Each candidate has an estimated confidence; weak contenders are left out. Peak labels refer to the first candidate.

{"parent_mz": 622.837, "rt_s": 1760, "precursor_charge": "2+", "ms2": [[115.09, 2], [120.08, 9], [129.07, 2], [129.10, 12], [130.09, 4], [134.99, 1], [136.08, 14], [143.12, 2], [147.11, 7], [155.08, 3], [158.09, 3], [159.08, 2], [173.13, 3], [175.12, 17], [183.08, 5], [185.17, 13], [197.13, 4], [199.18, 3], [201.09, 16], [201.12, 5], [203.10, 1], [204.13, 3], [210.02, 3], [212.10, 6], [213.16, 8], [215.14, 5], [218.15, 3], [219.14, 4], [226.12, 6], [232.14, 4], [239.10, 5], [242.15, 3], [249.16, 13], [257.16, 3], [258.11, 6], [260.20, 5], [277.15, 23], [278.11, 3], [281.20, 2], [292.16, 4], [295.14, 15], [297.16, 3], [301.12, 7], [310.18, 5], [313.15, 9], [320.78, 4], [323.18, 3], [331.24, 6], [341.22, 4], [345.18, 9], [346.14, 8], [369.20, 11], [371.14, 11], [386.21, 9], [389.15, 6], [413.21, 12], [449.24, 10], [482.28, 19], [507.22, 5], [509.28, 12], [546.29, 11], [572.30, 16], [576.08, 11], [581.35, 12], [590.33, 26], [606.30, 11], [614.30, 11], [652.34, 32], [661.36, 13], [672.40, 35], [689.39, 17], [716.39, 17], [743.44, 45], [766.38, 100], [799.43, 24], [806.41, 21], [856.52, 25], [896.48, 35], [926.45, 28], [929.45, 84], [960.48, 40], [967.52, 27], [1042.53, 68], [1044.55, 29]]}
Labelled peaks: 147.11: y1; 218.15: y2; 331.24: y3; 672.40: y7; 743.44: y8; 856.52: y9; 201.09: b2; 258.11: b3; 389.15: b4; 129.10: y1-H2O; 130.09: y1-NH3; 201.12: y2-NH3; 183.08: b2-H2O; 371.14: b4-H2O
Peptide matches:
#1 EAGMIAGANVLAK 0.99
Modifications: none | Chemical formula: C53H93N15O17S | Monoisotopic mass: 1243.6595 Da | Species: Chlamydomonas reinhardtii | Observed mass: 1243.659 Da

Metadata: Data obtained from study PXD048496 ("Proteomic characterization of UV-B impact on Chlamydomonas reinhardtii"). Sample species: Chlamydomonas reinhardtii. Experimental condition: material: cells, membrane-enriched pellet; treatment: control (UV-B blocked); time: 16 h; medium: High Salt Medium. The proteins were cleaved with trypsin. The spectra were recorded on Q Exactive HF.